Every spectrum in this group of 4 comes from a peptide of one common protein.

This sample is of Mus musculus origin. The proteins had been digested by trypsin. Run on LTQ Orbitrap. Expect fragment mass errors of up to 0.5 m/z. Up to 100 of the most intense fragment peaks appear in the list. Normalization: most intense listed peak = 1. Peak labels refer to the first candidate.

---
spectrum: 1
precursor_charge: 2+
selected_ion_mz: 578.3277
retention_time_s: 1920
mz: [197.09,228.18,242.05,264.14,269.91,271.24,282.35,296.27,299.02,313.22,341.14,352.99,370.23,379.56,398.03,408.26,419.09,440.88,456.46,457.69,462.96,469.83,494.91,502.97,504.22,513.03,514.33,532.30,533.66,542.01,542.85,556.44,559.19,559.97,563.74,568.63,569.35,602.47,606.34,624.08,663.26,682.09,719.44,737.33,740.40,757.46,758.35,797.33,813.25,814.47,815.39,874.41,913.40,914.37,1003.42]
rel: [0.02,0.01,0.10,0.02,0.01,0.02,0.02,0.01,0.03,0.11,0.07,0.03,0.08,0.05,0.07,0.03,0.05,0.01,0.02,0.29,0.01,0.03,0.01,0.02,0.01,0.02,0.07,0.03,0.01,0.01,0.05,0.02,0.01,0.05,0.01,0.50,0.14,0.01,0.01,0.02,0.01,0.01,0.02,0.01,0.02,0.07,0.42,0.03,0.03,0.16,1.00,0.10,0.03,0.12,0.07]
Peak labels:
ion	m/z
b3	242.05
y2-H2O	264.14
a4	313.22
b4	341.14
a5	370.23
y6++	379.56
b5	398.03
y7++	408.26
y3	419.09
y8++	457.69
y4	532.30
y10++	542.85
precursor-H2O++	569.35
b8	737.33
y6-H2O	740.40
y6	758.35
y7-H2O	797.33
y7	815.39
b9	874.41
y8	914.37
b10	1003.42
Putative peptide: AGLVGPELHEK[Label:13C(6)]
Confidence: confident

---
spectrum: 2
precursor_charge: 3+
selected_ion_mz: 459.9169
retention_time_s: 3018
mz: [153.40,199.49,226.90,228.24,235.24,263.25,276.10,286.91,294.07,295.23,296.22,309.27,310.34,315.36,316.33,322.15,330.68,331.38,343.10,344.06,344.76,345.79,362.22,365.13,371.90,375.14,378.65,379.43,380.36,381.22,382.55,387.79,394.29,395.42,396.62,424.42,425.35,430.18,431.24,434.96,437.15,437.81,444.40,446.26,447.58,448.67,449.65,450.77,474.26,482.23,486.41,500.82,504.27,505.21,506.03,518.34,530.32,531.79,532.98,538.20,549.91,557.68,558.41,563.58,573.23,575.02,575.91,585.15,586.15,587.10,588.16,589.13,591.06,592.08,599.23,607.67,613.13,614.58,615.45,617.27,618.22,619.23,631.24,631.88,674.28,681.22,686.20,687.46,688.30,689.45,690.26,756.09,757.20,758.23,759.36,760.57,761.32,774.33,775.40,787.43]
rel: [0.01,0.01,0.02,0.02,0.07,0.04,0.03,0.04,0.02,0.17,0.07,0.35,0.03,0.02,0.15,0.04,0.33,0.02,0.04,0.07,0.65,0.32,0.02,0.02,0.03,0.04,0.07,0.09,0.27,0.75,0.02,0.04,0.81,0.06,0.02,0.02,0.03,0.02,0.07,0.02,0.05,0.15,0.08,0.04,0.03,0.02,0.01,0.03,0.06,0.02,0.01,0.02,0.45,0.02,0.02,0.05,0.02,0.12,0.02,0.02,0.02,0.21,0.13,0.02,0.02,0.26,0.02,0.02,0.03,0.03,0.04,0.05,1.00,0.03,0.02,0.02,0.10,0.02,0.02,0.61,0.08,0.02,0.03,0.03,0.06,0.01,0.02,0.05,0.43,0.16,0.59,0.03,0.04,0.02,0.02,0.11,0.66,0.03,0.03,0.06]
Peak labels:
ion	m/z
b3	294.07
b6++	309.27
y2	316.33
b7++	344.76
y6++	381.22
b8++	394.29
y3	431.24
y7++	437.81
b5	504.27
b5 isotope	505.21
b10++	531.79
y4	591.06
y4 isotope	592.08
b11++	613.13
b6	617.27
b6 isotope	618.22
b7	688.30
b7 isotope	689.45
y5	690.26
y6	761.32
b8	787.43
Putative peptide: GHVPLIAVC[Carbamidomethyl]DYK[Label:13C(6)]
Confidence: confident

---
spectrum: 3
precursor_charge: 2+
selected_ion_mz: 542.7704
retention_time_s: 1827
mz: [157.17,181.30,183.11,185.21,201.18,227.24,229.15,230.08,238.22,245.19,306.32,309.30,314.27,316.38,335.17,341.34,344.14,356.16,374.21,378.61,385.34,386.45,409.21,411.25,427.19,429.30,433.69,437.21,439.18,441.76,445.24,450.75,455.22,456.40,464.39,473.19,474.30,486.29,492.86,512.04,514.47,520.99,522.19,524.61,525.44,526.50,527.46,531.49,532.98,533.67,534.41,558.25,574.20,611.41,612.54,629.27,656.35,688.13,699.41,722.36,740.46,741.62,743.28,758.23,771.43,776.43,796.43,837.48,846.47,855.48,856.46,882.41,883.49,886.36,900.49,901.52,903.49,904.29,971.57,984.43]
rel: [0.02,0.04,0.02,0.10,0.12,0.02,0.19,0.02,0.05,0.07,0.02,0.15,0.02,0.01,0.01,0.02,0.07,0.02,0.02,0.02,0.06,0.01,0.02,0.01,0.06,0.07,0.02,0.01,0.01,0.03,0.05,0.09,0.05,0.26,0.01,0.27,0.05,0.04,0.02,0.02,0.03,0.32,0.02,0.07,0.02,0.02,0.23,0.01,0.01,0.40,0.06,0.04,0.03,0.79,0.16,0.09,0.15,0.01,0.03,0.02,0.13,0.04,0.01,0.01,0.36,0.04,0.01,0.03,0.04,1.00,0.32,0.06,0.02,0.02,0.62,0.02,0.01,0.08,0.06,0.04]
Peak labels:
ion	m/z
y1	181.30
b2	185.21
y2	309.30
b3	314.27
b4	429.30
y7++	450.75
y3	456.40
y8++	486.29
y4	527.46
precursor-H2O++	533.67
b5	558.25
b6-H2O	611.41
b6-H2O isotope	612.54
b6	629.27
y5	656.35
y6	771.43
b7	776.43
y7-H2O	882.41
y7	900.49
y7 isotope	901.52
b8	904.29
y8	971.57
Putative peptide: LAEDEAFQR[Label:13C(6)]
Confidence: confident

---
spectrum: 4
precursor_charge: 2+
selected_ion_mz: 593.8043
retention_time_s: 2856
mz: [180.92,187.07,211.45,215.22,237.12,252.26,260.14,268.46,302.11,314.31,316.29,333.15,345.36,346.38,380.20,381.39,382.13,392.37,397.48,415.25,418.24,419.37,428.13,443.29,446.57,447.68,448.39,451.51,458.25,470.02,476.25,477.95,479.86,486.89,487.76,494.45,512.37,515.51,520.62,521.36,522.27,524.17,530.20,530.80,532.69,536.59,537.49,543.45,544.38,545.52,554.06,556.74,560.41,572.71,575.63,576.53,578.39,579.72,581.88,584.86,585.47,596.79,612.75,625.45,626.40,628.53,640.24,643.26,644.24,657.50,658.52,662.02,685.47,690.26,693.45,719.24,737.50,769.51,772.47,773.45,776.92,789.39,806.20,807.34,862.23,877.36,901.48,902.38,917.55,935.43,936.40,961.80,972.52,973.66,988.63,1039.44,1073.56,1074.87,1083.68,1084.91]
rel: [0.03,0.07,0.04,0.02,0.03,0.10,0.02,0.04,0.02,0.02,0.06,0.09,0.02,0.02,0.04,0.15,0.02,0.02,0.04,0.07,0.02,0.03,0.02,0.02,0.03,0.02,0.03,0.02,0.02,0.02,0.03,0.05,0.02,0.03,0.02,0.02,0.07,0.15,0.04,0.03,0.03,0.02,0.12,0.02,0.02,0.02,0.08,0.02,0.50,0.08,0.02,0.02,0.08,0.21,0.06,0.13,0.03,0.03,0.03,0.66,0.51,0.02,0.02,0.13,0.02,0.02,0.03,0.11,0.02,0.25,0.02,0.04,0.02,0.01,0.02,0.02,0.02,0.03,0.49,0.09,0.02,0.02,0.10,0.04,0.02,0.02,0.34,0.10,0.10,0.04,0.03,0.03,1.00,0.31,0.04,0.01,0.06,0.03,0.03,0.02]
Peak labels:
ion	m/z
a2	187.07
b2	215.22
y2	252.26
y3	381.39
b4	415.25
b5-H2O	512.37
b5	530.20
y9++	537.49
y4	544.38
y4 isotope	545.52
precursor-H2O++	584.86
b6-H2O	625.45
b6-H2O isotope	626.40
b6	643.26
b6 isotope	644.24
y5	657.50
y5 isotope	658.52
y6	772.47
y6 isotope	773.45
b7	806.20
b7 isotope	807.34
y7	901.48
y7 isotope	902.38
b8-H2O	917.55
b8	935.43
y8	972.52
y8 isotope	973.66
b9-H2O	988.63
y9	1073.56
Putative peptide: LTAEDLYEAR[Label:13C(6)]
Confidence: confident

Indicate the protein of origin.
Plectin (Plec, Q9QXS1).